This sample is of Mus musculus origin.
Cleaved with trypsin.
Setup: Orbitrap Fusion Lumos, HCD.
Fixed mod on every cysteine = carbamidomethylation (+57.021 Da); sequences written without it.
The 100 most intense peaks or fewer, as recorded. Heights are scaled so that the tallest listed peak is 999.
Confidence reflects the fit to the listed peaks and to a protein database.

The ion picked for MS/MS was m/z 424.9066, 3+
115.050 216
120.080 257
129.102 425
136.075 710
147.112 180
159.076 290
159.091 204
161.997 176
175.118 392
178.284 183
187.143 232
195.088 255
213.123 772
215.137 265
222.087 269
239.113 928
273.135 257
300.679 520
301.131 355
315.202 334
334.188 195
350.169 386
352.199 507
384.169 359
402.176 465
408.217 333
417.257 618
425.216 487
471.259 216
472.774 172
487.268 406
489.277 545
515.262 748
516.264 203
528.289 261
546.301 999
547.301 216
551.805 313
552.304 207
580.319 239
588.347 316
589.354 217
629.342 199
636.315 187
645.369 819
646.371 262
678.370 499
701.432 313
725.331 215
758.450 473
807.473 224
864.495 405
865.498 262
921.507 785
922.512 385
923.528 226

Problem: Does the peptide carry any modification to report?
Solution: Yes. Modification(s): a diglycine remnant of ubiquitin on K8.

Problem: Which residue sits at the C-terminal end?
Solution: The residue is arginine (R).

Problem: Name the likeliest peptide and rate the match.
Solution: ITHYIVEK(+114.04)R, confident

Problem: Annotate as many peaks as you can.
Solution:
546.301  y(3)
645.369  y(4)
921.507  y(6)
515.262  b(4)
136.075  Y immonium
417.257  y(2)
352.199  b(3)
758.450  y(5)
402.176  int(THY)
487.268  a(4)
175.118  y(1)
922.512  y(6) isotope
384.169  int(THY-H2O)
215.137  b(2)
646.371  y(4) isotope
528.289  y(3)-H2O
580.319  y(8) 2+
187.143  a(2)
547.301  y(3) isotope
471.259  int(VEK(+114.04))
516.264  b(4) isotope
334.188  b(3)-H2O

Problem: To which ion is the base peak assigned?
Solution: mz=546.301; ion=y(3); description=the last 3 residues (EKR), charge 1+

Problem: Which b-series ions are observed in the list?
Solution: b2, b3 and b4.